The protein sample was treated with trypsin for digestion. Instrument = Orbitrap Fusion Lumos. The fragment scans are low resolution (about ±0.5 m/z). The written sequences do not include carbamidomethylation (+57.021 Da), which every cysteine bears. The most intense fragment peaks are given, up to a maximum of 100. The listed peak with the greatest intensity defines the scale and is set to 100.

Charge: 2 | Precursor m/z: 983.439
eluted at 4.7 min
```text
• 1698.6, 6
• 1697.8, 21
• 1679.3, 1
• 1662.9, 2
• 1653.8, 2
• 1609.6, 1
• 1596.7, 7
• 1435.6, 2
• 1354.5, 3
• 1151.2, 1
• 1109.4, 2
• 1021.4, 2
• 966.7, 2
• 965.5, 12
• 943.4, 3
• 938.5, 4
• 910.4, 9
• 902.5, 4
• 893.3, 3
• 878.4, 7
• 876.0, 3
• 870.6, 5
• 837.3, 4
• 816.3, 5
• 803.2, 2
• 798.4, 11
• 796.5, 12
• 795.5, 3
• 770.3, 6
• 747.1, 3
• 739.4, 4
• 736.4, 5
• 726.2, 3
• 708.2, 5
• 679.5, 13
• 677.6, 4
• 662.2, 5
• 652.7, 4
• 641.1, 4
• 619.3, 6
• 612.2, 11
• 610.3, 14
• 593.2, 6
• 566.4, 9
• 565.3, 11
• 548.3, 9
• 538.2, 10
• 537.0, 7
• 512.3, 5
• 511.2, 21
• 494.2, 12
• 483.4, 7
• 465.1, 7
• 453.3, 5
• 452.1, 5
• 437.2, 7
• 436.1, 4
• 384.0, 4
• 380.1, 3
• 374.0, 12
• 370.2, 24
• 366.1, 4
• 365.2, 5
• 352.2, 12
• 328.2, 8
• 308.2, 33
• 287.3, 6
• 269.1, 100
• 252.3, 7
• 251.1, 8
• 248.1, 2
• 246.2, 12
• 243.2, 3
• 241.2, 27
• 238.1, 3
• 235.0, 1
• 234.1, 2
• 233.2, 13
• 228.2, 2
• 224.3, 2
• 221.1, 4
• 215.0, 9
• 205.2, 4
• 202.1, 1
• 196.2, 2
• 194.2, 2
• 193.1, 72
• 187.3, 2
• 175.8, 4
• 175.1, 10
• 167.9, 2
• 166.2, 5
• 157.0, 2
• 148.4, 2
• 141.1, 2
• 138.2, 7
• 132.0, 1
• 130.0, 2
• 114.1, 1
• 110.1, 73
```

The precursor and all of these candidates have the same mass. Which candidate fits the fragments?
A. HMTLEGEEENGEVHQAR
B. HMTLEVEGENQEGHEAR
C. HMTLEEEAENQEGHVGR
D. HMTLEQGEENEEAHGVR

A, peptide HMTLEGEEENGEVHQAR. Compare the matched b and y ions: 17 for A, 13 for B, 13 for C and 10 for D.

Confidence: 0.99
Ion assignments: b2 at 269.1 | a2 at 241.2 | b3 at 370.2 | y15 at 1697.8 | y4 at 511.2 | y5 at 610.3 | y7 at 796.5 | y2 at 246.2 | b3-H2O at 352.2 | y4-NH3 at 494.2 | y3 at 374.0 | b5 at 612.2 | b7 at 798.4 | y1 at 175.1 | y8 at 910.4 | b2-H2O at 251.1 | y14 at 1596.7 | b4-H2O at 465.1 | b4 at 483.4 | y15 iso1 at 1698.6 | y5-NH3 at 593.2 | a7 at 770.3 | y4 iso1 at 512.3 | y6 at 739.4 | y8-NH3 at 893.3 | y2-H2O at 228.2 | y9-H2O at 1021.4